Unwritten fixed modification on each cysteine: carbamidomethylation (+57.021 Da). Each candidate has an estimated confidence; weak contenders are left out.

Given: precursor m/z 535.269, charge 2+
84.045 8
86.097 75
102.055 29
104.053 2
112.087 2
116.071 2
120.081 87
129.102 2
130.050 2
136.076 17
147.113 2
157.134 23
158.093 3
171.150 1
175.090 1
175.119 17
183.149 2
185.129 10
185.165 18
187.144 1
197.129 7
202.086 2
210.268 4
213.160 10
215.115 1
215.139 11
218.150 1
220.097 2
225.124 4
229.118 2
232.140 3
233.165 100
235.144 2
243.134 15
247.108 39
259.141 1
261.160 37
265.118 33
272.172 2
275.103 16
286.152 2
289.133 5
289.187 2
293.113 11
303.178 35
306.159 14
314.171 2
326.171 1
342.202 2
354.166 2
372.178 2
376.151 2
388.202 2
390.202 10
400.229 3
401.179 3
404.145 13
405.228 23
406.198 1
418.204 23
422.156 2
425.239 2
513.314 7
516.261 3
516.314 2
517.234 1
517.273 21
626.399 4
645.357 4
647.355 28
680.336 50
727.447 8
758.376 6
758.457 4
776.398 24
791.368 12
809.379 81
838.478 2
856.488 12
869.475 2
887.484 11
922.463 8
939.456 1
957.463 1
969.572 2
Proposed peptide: FLEYVDAGR
Probability correct: 0.99
Mods: none; Formula: C49H72N12O15; Theoretical neutral mass: 1068.5240 Da; Explained intensity: 68%; Bonds covered: 8 of 8; Precursor neutral mass: 1068.523 Da; Order taken from the database: none
What each peak is: immonium E-18 = 84.05, immonium L/I = 86.10, immonium E = 102.06, immonium R-17 = 112.09, immonium F = 120.08, immonium Y = 136.08, y1-17 = 158.09, y1 = 175.12, y2-17 = 215.12, int. LE-28 = 215.14, int. LE-18 = 225.12, y2 = 232.14, a2 = 233.17, int. LE = 243.13, y5^2+ = 259.14, b2 = 261.16, int. EY-28 = 265.12, int. EY-18 = 275.10, y3-17 = 286.15, int. EY = 293.11, y3 = 303.18, b3 = 390.20, y4-17 = 401.18, int. LEY = 406.20, y4 = 418.20, y5 = 517.27, y6 = 680.34, y7-18 = 791.37, y7 = 809.38, y8 = 922.46
Looks chimeric with: VLETIIQRP, charge 2, m/z 534.82; its peaks: y1 = 116.07, b2 = 213.16, y2 = 272.17, b3 = 342.20, y3 = 400.23, y4 = 513.31, y5 = 626.40, y6 = 727.45, y7 = 856.49, y8 = 969.57

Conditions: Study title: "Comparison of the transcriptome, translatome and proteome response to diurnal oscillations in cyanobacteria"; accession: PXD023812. Sample: Synechocystis sp. PCC 6803 substr. GT-I. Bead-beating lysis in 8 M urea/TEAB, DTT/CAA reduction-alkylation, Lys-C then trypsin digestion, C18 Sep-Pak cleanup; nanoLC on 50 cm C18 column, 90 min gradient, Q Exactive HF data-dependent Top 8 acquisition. The protein sample was treated with trypsin for digestion. For these measurements the instrument was Q Exactive HF and fragmentation was done by HCD.